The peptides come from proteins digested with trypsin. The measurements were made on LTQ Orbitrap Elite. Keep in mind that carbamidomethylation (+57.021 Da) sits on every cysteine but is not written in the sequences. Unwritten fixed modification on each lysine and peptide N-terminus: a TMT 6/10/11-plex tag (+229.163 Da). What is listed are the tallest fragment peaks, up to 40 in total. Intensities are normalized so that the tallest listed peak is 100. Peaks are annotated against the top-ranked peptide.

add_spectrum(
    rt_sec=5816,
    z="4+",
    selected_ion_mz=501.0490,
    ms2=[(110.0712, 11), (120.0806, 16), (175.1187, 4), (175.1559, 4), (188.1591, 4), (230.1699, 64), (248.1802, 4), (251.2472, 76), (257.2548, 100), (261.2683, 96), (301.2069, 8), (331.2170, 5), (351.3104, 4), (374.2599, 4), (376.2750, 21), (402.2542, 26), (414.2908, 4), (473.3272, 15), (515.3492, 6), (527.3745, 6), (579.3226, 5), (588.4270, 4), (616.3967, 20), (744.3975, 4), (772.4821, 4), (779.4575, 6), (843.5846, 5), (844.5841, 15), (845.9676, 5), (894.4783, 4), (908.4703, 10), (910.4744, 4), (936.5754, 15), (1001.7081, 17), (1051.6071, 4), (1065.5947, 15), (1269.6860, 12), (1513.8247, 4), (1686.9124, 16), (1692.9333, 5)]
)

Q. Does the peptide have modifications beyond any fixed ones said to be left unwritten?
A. Modifications to report: none.

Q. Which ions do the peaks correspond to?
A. 376.2750 y1 +K | 936.5754 y6 | 1051.6071 y7 +D | 331.2170 b1 +T | 1065.5947 b5 | 1269.6860 b7 +FG | 515.3492 y2-NH3 | 616.3967 y3-NH3 | 772.4821 y5-NH3 | 120.0806 immonium F | 230.1699 intact tag

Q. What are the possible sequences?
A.
#1 TFKDDFGVTRK - very strong

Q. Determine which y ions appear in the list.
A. y1, y6 and y7.

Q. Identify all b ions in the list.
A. b1, b5 and b7.

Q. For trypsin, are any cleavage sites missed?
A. 2 altogether: after K3 and R10.